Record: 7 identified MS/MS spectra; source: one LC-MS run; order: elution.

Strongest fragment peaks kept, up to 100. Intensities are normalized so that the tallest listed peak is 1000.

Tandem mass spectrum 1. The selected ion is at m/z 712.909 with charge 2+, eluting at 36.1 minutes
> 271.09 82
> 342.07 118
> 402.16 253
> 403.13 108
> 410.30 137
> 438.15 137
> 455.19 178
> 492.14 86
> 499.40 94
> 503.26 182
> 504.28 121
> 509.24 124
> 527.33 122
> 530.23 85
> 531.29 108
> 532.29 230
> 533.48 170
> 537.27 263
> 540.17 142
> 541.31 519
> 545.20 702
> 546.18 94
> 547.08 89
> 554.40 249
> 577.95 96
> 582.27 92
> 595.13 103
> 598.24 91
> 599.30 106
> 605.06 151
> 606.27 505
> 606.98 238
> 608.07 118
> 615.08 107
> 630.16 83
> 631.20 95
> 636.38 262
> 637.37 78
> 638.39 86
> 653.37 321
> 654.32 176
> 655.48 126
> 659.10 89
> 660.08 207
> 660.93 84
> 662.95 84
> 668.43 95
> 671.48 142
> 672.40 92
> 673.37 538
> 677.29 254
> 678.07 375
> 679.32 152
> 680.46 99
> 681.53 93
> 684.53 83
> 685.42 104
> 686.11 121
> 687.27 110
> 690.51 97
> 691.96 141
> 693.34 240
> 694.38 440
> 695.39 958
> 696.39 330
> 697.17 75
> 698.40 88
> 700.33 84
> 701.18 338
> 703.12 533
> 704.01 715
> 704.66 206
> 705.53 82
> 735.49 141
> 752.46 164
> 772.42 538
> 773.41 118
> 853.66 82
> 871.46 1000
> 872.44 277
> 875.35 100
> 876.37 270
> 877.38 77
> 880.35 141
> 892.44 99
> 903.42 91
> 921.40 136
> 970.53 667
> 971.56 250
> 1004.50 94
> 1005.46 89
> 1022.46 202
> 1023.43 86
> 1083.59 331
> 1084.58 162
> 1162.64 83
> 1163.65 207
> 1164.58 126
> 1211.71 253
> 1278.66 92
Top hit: NVGALVVVKPGEDK
Probability: 99%
Modified residues: none; Matched intensity: 43%; Observed mass: 1423.803 Da; Peptide ends: one end was not made by the enzyme
Peak assignments: y5+ at 545.20 | y6+ at 673.37 | y7+ at 772.42 | y8+ at 871.46 | y9+ at 970.53 | y10+ at 1083.59 | y11++ at 577.95 | y12+ at 1211.71 | y12++ at 606.27 | b3+ at 271.09 | b4+ at 342.07 | b5+ at 455.19 | b6+ at 554.40 | b7+ at 653.37 | b8+ at 752.46 | b12+ at 1163.65 | b13+ at 1278.66 | b5-NH3+ at 438.15 | b6-NH3+ at 537.27 | b7-NH3+ at 636.38 | p-H2O++ at 704.01 | y5+ M+1 at 546.18 | b7-NH3+ M+1 at 637.37 | b7+ M+1 at 654.32 | y7+ M+1 at 773.41 | y8+ M+1 at 872.44 | y9+ M+1 at 971.56 | y10+ M+1 at 1084.58 | b12+ M+1 at 1164.58

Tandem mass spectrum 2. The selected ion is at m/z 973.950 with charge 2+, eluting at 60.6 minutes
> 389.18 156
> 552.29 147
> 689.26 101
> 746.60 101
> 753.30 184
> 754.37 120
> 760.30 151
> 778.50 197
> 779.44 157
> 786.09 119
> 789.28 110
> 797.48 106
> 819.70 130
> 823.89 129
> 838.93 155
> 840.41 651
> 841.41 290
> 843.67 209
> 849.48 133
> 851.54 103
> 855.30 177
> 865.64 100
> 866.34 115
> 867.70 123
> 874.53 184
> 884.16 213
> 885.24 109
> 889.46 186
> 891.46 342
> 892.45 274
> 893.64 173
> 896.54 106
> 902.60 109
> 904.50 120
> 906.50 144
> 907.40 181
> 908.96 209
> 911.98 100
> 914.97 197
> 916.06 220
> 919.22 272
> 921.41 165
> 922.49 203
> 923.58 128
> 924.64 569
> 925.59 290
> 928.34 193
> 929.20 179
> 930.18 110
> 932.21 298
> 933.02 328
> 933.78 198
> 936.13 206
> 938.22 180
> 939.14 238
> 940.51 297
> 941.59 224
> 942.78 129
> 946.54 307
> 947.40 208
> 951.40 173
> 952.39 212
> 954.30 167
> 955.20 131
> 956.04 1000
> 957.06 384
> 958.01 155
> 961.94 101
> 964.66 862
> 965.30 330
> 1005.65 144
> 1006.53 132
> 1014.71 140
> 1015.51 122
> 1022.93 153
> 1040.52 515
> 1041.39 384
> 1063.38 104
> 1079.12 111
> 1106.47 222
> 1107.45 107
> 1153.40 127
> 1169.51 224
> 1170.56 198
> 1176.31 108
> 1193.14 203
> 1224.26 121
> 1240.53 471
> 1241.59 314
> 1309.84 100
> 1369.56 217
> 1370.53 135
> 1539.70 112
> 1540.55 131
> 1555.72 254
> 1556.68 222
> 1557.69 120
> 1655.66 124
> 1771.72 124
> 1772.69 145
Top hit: QYVWEAEAESNSYTIR via the M+1 peak
Probability: 99%
Modified residues: none; Matched intensity: 36%; Observed mass: 1945.885 Da (M+1 peak)
Peak assignments: y3+ at 389.18 | y4+ at 552.29 | y6+ at 753.30 | y7+ at 840.41 | y9+ at 1040.52 | y10+ at 1169.51 | y11+ at 1240.53 | y12+ at 1369.56 | y13+ at 1555.72 | y13++ at 778.50 | b7+ at 906.50 | b9+ at 1106.47 | b15+ at 1771.72 | y8-H2O+ at 951.40 | y8-NH3+ at 952.39 | b5-NH3+ at 689.26 | b6-NH3+ at 760.30 | b7-NH3+ at 889.46 | b13-H2O+ at 1539.70 | p-H2O++ at 964.66 | p-NH3++ at 965.30 | y7+ M+1 at 841.41 | y9+ M+1 at 1041.39 | b9+ M+1 at 1107.45 | y10+ M+1 at 1170.56 | y11+ M+1 at 1241.59 | y12+ M+1 at 1370.53 | y13+ M+1 at 1556.68 | b15+ M+1 at 1772.69

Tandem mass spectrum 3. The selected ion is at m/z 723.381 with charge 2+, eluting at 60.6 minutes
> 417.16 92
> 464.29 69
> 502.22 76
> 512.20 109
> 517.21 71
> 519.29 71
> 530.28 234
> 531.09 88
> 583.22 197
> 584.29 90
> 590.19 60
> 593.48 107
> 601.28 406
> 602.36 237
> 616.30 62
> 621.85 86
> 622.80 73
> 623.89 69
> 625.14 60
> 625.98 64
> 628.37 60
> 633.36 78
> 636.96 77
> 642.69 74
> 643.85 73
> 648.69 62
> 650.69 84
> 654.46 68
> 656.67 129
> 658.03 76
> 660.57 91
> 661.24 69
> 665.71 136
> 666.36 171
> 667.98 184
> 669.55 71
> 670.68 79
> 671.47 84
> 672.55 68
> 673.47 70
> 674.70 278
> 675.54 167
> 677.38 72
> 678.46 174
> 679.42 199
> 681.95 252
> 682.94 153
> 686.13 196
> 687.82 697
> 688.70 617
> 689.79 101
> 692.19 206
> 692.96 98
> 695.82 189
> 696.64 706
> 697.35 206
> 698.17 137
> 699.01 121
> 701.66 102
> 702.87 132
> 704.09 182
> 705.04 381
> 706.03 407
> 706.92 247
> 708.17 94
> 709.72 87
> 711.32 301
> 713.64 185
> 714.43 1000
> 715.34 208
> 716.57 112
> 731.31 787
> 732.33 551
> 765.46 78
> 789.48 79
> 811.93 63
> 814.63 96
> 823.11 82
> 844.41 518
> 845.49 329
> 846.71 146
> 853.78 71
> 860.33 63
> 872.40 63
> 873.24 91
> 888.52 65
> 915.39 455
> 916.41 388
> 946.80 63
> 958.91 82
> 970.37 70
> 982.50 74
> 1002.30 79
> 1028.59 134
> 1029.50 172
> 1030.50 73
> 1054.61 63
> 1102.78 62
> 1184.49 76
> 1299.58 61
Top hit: STDLLALPAVDSDK via the M+1 peak
Probability: 99%
Modified residues: none; Matched intensity: 23%; Observed mass: 1444.747 Da (M+1 peak)
Peak assignments: y4+ at 464.29 | y7+ at 731.31 | y8+ at 844.41 | y9+ at 915.39 | y10+ at 1028.59 | y13++ at 679.42 | b4+ at 417.16 | b5+ at 530.28 | b6+ at 601.28 | y6-H2O+ at 616.30 | b5-H2O+ at 512.20 | b6-H2O+ at 583.22 | a5+ at 502.22 | b5+ M+1 at 531.09 | b6-H2O+ M+1 at 584.29 | y8+ M+1 at 845.49

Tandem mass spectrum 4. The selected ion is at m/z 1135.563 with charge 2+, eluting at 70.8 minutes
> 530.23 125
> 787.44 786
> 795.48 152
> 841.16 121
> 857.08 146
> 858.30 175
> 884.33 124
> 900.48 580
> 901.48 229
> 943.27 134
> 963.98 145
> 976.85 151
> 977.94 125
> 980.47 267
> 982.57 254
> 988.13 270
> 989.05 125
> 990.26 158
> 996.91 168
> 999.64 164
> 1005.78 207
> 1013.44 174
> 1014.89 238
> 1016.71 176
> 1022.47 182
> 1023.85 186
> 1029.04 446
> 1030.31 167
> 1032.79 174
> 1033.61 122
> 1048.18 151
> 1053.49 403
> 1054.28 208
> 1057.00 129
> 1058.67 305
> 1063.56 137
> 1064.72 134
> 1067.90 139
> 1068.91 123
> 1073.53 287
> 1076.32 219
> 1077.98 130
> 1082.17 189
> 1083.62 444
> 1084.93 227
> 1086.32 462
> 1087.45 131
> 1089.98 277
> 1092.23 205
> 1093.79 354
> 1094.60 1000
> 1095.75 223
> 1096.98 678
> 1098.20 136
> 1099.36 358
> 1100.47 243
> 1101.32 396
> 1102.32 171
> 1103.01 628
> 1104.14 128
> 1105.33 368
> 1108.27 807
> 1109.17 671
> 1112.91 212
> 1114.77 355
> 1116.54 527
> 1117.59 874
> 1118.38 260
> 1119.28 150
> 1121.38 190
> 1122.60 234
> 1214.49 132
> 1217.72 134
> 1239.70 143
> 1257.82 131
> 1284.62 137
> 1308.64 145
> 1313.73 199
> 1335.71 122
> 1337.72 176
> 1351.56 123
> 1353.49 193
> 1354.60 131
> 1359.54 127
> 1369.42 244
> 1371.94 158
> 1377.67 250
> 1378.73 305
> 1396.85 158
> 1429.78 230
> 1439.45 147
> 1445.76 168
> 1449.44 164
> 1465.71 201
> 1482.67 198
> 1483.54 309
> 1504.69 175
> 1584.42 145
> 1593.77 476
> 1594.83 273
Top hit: NYANNVSEYNTVIGSLVQQR via the M+1 peak
Probability: 99%
Modified residues: none; Matched intensity: 16%; Observed mass: 2269.111 Da (M+1 peak)
Peak assignments: y4+ at 530.23 | y7+ at 787.44 | y8+ at 900.48 | y9+ at 999.64 | y11+ at 1214.49 | y12+ at 1377.67 | y14+ at 1593.77 | b12+ at 1369.42 | b13+ at 1482.67 | y9-NH3+ at 982.57 | b12-H2O+ at 1351.56 | b13-NH3+ at 1465.71 | y8+ M+1 at 901.48 | y14+ M+1 at 1594.83

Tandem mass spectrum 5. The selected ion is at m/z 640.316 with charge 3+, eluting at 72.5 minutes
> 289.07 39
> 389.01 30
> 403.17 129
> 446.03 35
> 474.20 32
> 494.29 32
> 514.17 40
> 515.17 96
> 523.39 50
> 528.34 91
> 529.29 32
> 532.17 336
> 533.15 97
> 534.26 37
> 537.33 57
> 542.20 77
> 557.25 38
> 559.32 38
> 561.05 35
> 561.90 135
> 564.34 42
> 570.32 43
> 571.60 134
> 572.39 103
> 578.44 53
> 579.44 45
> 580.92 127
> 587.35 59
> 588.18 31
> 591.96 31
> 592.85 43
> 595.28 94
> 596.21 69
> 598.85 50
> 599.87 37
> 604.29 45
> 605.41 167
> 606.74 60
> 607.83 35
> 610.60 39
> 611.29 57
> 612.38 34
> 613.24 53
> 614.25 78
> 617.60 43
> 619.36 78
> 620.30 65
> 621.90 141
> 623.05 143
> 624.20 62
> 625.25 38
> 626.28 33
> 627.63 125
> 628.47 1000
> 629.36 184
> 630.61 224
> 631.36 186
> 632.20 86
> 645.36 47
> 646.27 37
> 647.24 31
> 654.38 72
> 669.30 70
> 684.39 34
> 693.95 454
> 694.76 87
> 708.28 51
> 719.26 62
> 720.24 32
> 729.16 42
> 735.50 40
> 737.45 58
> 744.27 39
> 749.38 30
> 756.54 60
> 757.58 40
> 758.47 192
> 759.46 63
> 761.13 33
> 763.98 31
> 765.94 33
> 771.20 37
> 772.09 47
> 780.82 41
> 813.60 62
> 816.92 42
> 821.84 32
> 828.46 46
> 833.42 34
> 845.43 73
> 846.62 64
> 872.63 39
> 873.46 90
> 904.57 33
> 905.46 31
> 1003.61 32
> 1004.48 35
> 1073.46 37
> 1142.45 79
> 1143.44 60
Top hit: DC(cam)INQIESLSLLENNR via the M+1 peak
Probability: 99%
Modified residues: carbamidomethylation on C2; Matched intensity: 37%; Observed mass: 1917.926 Da (M+1 peak)
Peak assignments: y3+ at 403.17 | y4+ at 532.17 | y5+ at 645.36 | y6+ at 758.47 | b5+ at 631.36 | b7+ at 873.46 | b9+ at 1073.46 | b10++ at 580.92 | b12++ at 693.95 | b9-H2O++ at 528.34 | b11-H2O++ at 628.47 | y4+ M+1 at 533.15 | b5+ M+1 at 632.20 | y6+ M+1 at 759.46

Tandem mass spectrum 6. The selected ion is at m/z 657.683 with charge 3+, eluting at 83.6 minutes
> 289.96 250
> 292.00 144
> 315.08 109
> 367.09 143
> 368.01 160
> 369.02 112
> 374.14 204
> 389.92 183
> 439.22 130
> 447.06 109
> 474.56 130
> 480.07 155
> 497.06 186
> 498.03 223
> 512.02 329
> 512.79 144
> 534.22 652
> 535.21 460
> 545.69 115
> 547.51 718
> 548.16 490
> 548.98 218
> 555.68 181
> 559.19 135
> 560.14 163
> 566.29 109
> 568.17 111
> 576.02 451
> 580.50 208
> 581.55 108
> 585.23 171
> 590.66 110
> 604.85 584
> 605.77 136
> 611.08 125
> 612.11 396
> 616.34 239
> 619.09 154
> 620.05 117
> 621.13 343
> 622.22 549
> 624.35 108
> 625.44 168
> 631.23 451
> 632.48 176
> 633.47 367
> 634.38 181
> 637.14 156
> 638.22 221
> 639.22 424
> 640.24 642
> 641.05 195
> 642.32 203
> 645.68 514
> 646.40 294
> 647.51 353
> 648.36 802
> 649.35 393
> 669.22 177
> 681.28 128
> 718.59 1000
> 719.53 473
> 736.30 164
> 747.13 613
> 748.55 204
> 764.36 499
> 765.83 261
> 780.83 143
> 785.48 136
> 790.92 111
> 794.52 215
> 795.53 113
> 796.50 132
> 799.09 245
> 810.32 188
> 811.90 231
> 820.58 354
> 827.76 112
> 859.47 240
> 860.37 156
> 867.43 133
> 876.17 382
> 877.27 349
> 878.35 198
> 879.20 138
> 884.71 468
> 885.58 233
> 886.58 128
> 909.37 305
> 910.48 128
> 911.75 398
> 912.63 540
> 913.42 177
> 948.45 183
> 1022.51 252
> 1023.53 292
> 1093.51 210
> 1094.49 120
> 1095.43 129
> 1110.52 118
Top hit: VPEIEIIDIAENVC(cam)NLK via the M+2 peak
Probability: 90%
Modified residues: carbamidomethylation on C14; Matched intensity: 26%; Observed mass: 1970.027 Da (M+2 peak)
Peak assignments: y3+ at 374.14 | y4+ at 534.22 | y5+ at 633.47 | y6+ at 747.13 | y7+ at 876.17 | y13++ at 765.83 | b4+ at 439.22 | b5+ at 568.17 | b6+ at 681.28 | b8+ at 909.37 | b9+ at 1022.51 | b9++ at 512.02 | b10+ at 1093.51 | b10++ at 547.51 | b11++ at 612.11 | b13++ at 718.59 | b16++ at 911.75 | y5+ M+1 at 634.38 | b8+ M+1 at 910.48 | b10+ M+1 at 1094.49

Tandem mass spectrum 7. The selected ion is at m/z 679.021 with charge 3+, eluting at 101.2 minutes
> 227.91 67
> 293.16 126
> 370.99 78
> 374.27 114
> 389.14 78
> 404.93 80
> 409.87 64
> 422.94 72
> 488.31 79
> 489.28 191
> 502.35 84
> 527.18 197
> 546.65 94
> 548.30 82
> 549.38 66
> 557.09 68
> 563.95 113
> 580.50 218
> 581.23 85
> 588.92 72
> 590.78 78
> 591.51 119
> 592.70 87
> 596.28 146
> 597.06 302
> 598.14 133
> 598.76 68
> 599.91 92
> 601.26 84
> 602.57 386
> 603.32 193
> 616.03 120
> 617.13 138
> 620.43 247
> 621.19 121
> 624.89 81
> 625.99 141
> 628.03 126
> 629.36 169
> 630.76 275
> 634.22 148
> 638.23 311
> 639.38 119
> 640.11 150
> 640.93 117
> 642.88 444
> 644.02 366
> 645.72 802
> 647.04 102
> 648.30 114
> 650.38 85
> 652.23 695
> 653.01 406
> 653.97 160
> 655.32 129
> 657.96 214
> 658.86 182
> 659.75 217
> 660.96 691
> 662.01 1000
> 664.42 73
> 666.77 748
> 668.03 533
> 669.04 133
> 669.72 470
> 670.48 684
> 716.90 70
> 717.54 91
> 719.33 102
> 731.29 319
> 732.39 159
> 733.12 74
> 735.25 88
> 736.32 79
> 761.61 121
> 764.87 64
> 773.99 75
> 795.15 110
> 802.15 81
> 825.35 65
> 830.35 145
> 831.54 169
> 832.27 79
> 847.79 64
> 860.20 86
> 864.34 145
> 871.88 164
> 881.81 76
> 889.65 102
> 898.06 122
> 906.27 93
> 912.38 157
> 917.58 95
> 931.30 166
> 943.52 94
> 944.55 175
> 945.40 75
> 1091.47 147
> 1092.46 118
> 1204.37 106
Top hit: IQFVDEVMELVELDNLK via the M+1 peak
Probability: 99%
Modified residues: none; Matched intensity: 15%; Observed mass: 2034.041 Da (M+1 peak)
Peak assignments: y3+ at 374.27 | y4+ at 489.28 | y6+ at 731.29 | y7+ at 830.35 | y8+ at 943.52 | b3+ at 389.14 | b4+ at 488.31 | b5+ at 603.32 | b9+ at 1091.47 | y10++ or y5+ at 602.57 | y11++ or b11++ at 652.23 | b16++ or b8-H2O+ at 944.55 | b9+ M+1 at 1092.46

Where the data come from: The proteins were cleaved with trypsin. MS/MS fragmentation: CID. Fragment masses are of low resolution, good to about 0.5 m/z.